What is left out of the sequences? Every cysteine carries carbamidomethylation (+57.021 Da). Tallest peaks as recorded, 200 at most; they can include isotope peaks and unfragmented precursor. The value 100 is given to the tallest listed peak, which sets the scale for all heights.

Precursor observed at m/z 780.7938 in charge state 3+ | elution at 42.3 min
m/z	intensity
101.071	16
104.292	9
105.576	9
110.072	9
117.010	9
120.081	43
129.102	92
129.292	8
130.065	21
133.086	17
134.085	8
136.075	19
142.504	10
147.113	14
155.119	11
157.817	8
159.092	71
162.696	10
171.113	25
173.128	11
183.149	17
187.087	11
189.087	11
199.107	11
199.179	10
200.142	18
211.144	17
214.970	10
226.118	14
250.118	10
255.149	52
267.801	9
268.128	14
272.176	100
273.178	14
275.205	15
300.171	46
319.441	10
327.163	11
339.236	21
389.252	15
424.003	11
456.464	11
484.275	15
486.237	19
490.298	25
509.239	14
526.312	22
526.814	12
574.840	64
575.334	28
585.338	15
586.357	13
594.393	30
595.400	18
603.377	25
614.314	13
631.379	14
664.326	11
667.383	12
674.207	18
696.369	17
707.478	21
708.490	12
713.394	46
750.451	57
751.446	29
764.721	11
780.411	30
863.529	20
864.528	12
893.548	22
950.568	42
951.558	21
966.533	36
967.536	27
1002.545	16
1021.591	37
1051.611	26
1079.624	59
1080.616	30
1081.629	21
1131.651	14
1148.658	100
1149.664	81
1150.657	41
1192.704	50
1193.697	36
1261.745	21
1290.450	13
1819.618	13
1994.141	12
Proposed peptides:
* WLGEPIKAAILPTSIFLTNKK, 99%
PTMs: none
Monoisotopic mass: 2339.3617 Da
Intensity explained: 59%
Cleavages seen: 15 of 20
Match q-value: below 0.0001
Observed mass: 2339.360 Da
Peak annotations: 147.113 (y1) | 275.205 (y2) | 389.252 (y3) | 490.298 (y4) | 603.377 (y5) | 750.451 (y6) | 863.529 (y7) | 950.568 (y8) | 1051.611 (y9) | 526.312 (y9²⁺) | 1148.658 (y10) | 574.840 (y10²⁺) | 1261.745 (y11) | 631.379 (y11²⁺) | 300.171 (b2) | 486.237 (b4) | 696.369 (b6) | 966.533 (b9) | 1079.624 (b10) | 1192.704 (b11) | 129.102 (y1-H2O) | 586.357 (y5-NH3) | 1131.651 (y10-NH3) | 272.176 (a2) | 171.113 (internal LG) | 183.149 (internal PI-CO) | 189.087 (internal TS) | 199.107 (internal PT) | 211.144 (internal PI) | 339.236 (internal PIK) | 594.393 (internal PIKAAI) | 120.081 (imm. F) | 159.092 (imm. W) | 273.178 (a2 13C) | 526.814 (y9²⁺ 13C) | 595.400 (internal PIKAAI 13C) | 864.528 (y7 13C) | 967.536 (b9 13C) | 1149.664 (y10 13C)

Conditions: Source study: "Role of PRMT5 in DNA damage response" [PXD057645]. The sample was taken from Homo sapiens. Protease for the digest: trypsin. Mass spectrometer Orbitrap Exploris 240, fragmentation HCD.